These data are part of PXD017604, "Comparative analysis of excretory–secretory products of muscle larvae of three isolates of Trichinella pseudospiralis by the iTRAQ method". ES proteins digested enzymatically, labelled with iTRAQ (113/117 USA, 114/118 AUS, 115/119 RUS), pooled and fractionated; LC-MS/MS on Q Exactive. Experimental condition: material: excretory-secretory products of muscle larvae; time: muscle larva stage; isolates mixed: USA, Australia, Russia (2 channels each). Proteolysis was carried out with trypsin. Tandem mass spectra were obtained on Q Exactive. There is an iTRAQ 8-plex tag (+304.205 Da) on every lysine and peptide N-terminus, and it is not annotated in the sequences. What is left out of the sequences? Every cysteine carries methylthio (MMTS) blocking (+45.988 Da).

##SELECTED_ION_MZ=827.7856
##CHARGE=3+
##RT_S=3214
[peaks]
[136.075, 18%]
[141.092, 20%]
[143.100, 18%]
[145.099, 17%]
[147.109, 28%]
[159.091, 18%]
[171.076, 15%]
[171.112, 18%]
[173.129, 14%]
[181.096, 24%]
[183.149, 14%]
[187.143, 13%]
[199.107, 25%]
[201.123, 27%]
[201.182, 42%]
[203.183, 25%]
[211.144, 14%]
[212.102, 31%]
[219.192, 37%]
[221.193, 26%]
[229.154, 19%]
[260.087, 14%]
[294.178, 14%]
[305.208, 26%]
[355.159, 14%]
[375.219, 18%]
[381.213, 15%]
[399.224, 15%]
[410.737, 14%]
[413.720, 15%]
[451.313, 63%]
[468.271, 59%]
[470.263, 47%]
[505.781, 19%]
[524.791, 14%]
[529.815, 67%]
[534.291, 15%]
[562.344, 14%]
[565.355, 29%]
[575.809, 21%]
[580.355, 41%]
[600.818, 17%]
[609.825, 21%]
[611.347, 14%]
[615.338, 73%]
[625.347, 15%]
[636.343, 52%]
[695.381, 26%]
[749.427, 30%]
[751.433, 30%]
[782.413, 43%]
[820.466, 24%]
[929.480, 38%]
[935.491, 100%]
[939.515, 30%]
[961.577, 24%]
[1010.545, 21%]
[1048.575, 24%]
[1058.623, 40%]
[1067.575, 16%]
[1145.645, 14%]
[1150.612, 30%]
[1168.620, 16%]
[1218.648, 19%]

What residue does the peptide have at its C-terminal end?
K = lysine.

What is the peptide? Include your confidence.
#1 YFPNIAGTVATLFSDEK, 99%

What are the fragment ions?
- 615.338: b2
- 451.313: y1
- 468.271: b1
- 782.413: y4
- 580.355: y2
- 929.480: y5
- 939.515: b5
- 1150.612: b8-H2O
- 305.208: cleaved tag
- 695.381: y3
- 1010.545: b6
- 136.075: imm. Y
- 1168.620: b8
- 1067.575: b7
- 562.344: y2-H2O

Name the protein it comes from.
SUN domain-containing protein 1 (SUN1, A0A0V0Y897), residues 413 to 429 (other genes whose proteins hold it: 1).

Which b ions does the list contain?
b1, b2, b5, b6, b7 and b8.

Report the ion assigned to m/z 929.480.
The signal at m/z 929.480 is annotated y5: the last 5 residues (FSDEK), charge 1+.

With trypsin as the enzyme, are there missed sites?
None.